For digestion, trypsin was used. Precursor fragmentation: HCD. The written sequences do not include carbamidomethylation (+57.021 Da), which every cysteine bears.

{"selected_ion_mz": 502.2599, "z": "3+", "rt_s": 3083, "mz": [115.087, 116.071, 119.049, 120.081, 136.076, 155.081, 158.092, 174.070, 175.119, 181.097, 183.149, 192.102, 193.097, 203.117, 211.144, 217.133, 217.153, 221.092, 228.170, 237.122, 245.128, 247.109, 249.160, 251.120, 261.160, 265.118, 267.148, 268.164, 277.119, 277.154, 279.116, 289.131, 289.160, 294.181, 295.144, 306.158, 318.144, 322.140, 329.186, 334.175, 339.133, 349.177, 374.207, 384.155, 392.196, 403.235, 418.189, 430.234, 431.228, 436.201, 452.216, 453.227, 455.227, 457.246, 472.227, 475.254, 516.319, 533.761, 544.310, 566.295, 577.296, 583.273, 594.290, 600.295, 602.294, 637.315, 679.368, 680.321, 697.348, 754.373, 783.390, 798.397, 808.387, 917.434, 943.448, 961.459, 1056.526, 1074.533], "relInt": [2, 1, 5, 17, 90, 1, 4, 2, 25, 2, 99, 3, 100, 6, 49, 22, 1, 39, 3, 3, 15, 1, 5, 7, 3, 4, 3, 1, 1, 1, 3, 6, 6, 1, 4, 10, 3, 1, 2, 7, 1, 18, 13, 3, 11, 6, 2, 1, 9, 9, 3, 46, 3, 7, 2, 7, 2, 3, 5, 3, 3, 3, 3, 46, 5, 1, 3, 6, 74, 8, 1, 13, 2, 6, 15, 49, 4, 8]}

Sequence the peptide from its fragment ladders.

For the precursor at m/z 502.2599 in charge state 3+, the neutral mass is 1503.758 Da.

Beginning at water plus a proton (19.018), read the y ions from the C-terminus:
y1 175.119: +156.101 = R
y2 306.158: +131.039 = M
y3 453.227: +147.069 = F
y4 600.295: +147.068 = F
y5 697.348: +97.053 = P
y6 798.397: +101.049 = T
y7 961.459: +163.062 = Y
y8 1074.533: +113.074 = L/I
From: last y ion; to: whole peptide (MH+); difference: 430.23 = a gap that this step does not resolve

We read the b series from the N-terminus, starting from a proton (1.007):
b2 221.092: +220.085 = maybe G + Y; order not shown
b3 334.175: +113.083 = L/I
b4 431.228: +97.053 = P
b5 544.310: +113.082 = L/I

These steps get as far as {220.085}LPLYTPFFMR, leaving the gaps open. L = Leu or Ile.

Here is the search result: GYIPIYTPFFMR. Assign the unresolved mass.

220.085 Da is GY, whose residues add up to 220.085.
Total: 1503.758 Da calculated, 1503.758 Da from the precursor.

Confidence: 99%
Fragment ions:
120.081: imm. F
136.076: imm. Y
158.092: y1-NH3
175.119: y1
183.149: internal-IP-CO
193.097: a2
211.144: internal-IP
217.133: internal-PF-CO
221.092: b2
237.122: internal-YT-CO
245.128: internal-PF
247.109: internal-YT-H2O
249.160: internal-YI-CO
251.120: internal-FM-CO
265.118: internal-YT
267.148: internal-FF-CO
277.154: internal-YI
279.116: internal-FM
289.131: y2-NH3
295.144: internal-FF
306.158: y2
334.175: b3
349.177: y5++
374.207: internal-YIP
392.196: internal-PFF
403.235: a4
431.228: b4
436.201: y3-NH3
453.227: y3
472.227: y7-H2O++
475.254: internal-PIYT
516.319: a5
544.310: b5
577.296: y9-H2O++
583.273: y4-NH3
600.295: y4
680.321: y5-NH3
697.348: y5
798.397: y6
943.448: y7-H2O
961.459: y7
1056.526: y8-H2O
1074.533: y8